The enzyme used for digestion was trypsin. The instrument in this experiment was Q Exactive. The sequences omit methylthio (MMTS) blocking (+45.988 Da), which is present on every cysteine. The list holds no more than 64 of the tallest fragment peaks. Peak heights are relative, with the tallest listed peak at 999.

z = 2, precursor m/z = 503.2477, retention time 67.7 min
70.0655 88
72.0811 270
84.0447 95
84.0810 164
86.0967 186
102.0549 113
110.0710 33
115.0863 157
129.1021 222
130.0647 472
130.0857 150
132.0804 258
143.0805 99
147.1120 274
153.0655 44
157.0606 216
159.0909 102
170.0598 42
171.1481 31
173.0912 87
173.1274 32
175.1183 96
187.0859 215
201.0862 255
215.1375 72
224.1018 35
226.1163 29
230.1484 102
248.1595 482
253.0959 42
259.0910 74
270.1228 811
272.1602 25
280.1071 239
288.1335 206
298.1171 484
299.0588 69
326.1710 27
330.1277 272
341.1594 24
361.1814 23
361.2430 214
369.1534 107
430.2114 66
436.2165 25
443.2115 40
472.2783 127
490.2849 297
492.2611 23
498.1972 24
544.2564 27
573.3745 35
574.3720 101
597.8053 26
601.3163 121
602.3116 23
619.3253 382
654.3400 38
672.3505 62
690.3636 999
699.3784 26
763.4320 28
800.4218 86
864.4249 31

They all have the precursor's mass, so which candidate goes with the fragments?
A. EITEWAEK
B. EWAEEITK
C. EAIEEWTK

B (EWAEEITK).

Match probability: 0.99
Interpreted peaks: 147.11 [y1+]; 248.16 [y2+]; 361.24 [y3+]; 490.28 [y4+]; 619.33 [y5+]; 690.36 [y6+]; 129.10 [y1-H2O+]; 130.09 [y1-NH3+]; 230.15 [y2-H2O+]; 472.28 [y4-H2O+]; 601.32 [y5-H2O+]; 672.35 [y6-H2O+]; 430.21 [y7-NH3++]; 298.12 [b2-H2O+]; 369.15 [b3-H2O+]; 498.20 [b4-H2O+]; 102.05 [a1+]; 288.13 [a2+]; 173.09 [internal-AE-CO]; 201.09 [internal-AE]; 215.14 [internal-IT]; 259.09 [internal-EE]; 330.13 [internal-AEE]; 443.21 [internal-AEEI]; 84.04 [Imm-E-H2O]; 84.08 [Imm-K-NH3]; 86.10 [Imm-L/I]; 159.09 [Imm-W]